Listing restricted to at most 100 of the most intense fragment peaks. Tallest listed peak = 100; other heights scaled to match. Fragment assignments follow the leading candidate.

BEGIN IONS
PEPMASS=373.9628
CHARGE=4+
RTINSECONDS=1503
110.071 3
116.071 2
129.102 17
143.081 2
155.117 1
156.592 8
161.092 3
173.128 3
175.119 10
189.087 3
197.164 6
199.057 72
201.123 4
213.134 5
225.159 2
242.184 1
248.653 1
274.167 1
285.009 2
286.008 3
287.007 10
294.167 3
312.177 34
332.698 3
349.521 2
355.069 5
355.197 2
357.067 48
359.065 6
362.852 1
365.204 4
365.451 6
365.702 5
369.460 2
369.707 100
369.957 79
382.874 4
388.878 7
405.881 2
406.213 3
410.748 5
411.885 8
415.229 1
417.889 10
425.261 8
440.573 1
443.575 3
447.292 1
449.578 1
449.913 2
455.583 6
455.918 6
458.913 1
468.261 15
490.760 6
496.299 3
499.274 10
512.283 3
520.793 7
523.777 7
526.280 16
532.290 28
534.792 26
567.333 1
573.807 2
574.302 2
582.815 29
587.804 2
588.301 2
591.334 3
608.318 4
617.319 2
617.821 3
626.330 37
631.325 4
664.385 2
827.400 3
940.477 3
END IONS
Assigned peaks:
110.071  imm. H
143.081  int. AA
156.592  y2(2+)
161.092  int. ST-28
173.128  int. LS-28
175.119  y1
189.087  int. ST
201.123  int. LS
213.134  y3(2+)
225.159  b2-17
242.184  b2
248.653  y4(2+)
274.167  y7(3+)
294.167  y2-18
312.177  y2
332.698  y6(2+)
355.197  y9(3+)
369.460  parent-18(4+)
369.707  parent-17(4+)
369.957  parent-17(4+) isotope
388.878  y10(3+)
410.748  y7(2+)
415.229  b7(2+)
417.889  y11(3+)
425.261  y3
455.583  y12(3+)
455.918  y12(3+) isotope
468.261  y8(2+)
490.760  b9-17(2+)
496.299  y4
499.274  b9(2+)
523.777  y9-17(2+)
526.280  b10-17(2+)
532.290  y9(2+)
534.792  b10(2+)
567.333  y5
573.807  y10-18(2+)
574.302  y10-17(2+)
582.815  y10(2+)
591.334  b11(2+)
617.319  y11-18(2+)
617.821  y11-17(2+)
626.330  y11(2+)
664.385  y6
Call: KLSTQDRPAAIHR, probability 99%
Modified residues: none; Formula: C63H109N23O19; Theoretical neutral mass: 1491.8270 Da; Error: -3.3 ppm; Protein: Protein cordon-bleu (COBL, O75128); Position in protein: 960-972; Observed mass: 1491.822 Da

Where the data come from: Species of origin: Homo sapiens. Digest: trypsin. Precursors were fragmented using HCD.